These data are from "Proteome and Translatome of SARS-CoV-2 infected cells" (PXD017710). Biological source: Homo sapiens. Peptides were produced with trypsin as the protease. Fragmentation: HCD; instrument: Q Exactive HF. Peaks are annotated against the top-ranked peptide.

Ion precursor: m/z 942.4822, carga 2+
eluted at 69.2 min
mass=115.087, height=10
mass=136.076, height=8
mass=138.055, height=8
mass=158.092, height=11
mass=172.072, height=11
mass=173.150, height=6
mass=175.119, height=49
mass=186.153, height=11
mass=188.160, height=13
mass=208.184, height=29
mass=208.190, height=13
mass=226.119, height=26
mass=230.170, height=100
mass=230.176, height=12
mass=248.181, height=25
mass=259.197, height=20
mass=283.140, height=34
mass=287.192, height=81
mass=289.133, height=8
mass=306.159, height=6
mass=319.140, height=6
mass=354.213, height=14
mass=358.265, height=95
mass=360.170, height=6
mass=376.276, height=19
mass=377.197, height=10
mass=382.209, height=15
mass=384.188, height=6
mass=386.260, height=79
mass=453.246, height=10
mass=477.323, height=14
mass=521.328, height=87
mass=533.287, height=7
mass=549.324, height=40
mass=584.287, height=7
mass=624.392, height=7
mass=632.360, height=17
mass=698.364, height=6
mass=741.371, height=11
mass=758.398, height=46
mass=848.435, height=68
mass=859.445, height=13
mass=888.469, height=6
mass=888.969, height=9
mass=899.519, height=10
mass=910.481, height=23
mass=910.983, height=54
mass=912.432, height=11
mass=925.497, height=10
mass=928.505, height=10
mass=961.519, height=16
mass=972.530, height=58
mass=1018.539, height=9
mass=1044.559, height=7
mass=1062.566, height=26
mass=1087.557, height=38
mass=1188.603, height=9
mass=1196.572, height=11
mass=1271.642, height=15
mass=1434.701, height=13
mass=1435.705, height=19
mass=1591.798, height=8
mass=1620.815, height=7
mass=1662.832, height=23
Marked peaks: 136.08: imm Y; 158.09: y1-NH3; 175.12: y1; 226.12: int PQ; 230.17: tag ion; 259.20: a1; 283.14: int PQG; 287.19: b1; 289.13: y2-NH3; 306.16: y2; 358.27: a2; 360.17: y3-NH3; 377.20: y3; 382.21: int PQGV; 384.19: int TPQG; 386.26: b2; 453.25: int PQGVA; 521.33: a3; 533.29: y5; 549.32: b3; 584.29: int PQGVAM; 632.36: b4-CH4SO; 741.37: y7-NH3; 758.40: y7; 848.44: b6-CH4SO; 859.45: y8; 910.48: p-CH4SO 2+; 912.43: b6; 961.52: b7-CH4SO; 972.53: y9; 1062.57: b8-CH4SO; 1087.56: y10; 1188.60: y11; 1271.64: y12-CH4SO; 1434.70: y13-CH4SO; 1435.71: y13-CH4SO isotope
Peptide candidates: {"[+229.1629]-GVYM[+15.9949]TDITPQGVAMR": "firm, 99%"}
Chemical formula: C78[13C]4H135N20[15N]O25S2
Calculated mass: 1882.9484 Da
Error: +0.8 ppm
Backbone bonds with an ion: 12 of 14
Measured neutral mass: 1882.950 Da